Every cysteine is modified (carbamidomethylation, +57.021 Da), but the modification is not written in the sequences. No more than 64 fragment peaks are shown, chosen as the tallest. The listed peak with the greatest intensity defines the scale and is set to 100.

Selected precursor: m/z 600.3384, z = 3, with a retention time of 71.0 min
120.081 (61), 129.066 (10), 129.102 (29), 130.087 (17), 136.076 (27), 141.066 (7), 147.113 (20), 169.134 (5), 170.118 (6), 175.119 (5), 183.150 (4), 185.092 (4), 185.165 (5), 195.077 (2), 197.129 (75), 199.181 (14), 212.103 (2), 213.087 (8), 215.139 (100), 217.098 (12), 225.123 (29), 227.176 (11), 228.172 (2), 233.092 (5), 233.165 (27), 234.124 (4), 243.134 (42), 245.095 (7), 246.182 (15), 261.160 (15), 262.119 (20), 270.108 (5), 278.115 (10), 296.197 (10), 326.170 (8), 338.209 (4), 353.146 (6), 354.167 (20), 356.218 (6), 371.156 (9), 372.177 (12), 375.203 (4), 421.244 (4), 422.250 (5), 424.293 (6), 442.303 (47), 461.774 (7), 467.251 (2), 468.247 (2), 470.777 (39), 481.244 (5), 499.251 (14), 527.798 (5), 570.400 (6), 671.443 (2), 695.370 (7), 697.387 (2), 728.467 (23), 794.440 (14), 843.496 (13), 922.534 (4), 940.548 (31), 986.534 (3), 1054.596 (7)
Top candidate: ELEILFNPDGTKPVVK
Confidence in the match: secure
Chemical formula: C83H135N19O25
Monoisotopic mass: 1797.9877 Da
Precursor mass error: +3.2 ppm
Bonds covered: 11 of 15
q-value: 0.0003
Protein: Uncharacterized protein (TDE_2708, Q73J68)
Residues: 692-707
Observed mass: 1797.993 Da
Peak assignments:
- 215.14: a2
- 197.13: int. PV
- 120.08: immonium F
- 442.30: y4
- 243.13: b2
- 470.78: y9^2
- 940.55: y9
- 225.12: b2-18
- 129.10: y1-18
- 233.17: int. LF-28
- 728.47: y7
- 262.12: int. FN
- 147.11: y1
- 354.17: b3-18
- 130.09: y1-17
- 246.18: y2
- 261.16: int. LF
- 199.18: int. IL-28
- 499.25: int. PDGTK
- 843.50: y8
- 372.18: b3
- 227.18: int. IL
- 296.20: int. PVV
- 371.16: int. PDGT
- 213.09: int. PD
- 461.77: y9-18^2
- 1054.60: y10
- 570.40: y5
- 424.29: y4-18
- 356.22: int. LEI
- 169.13: int. PV-28
- 270.11: int. PDG
- 527.80: y10^2
- 422.25: y8^2
- 234.12: int. FN-28
- 375.20: int. LFN
- 338.21: int. LEI-18
- 185.09: int. PD-28
- 922.53: y9-18
- 228.17: y2-18
- 212.10: int. NP
- 671.44: y6
- 467.25: b4-18

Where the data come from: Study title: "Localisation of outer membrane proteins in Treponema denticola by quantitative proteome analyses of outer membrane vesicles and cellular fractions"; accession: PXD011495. The sample material stems from Treponema denticola ATCC 35405. The sample: strain: ATCC 35405. Protease for the digest: trypsin. Instrument used: Q Exactive. Fragmentation used: HCD.